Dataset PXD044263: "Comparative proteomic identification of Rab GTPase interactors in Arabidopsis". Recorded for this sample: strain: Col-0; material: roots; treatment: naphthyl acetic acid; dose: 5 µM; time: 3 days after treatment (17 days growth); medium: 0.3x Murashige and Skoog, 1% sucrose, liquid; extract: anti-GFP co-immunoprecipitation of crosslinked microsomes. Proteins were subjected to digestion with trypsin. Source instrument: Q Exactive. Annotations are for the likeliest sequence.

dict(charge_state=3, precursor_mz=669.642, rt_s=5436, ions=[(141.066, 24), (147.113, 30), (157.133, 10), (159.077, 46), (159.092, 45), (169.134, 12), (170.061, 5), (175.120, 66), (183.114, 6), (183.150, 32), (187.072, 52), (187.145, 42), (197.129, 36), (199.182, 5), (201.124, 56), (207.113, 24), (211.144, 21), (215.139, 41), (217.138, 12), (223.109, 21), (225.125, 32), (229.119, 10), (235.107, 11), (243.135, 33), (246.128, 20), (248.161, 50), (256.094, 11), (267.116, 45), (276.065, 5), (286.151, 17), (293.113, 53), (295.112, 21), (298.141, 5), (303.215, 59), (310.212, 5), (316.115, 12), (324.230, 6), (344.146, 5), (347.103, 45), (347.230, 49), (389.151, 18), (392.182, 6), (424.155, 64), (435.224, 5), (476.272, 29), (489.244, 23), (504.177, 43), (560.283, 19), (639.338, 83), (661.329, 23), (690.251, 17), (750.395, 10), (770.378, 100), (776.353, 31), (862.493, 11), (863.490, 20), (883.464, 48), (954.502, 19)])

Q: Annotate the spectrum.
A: 147.113 = y1, 248.161 = y2, 347.230 = y3, 476.272 = y4, 639.338 = y5, 770.378 = y6, 883.464 = y7, 954.502 = y8, 187.072 = b2, 347.103 = b3, 159.077 = a2, 344.146 = internal-LDD, 389.151 = internal-DC[+57.0215]L, 392.182 = internal-YEV, 424.155 = internal-MYE, 435.224 = internal-LSYA, 504.177 = internal-DC[+57.0215]LD

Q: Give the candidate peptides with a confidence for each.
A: ADC[+57.0215]LDDLSYAIMYEVTK, 0.99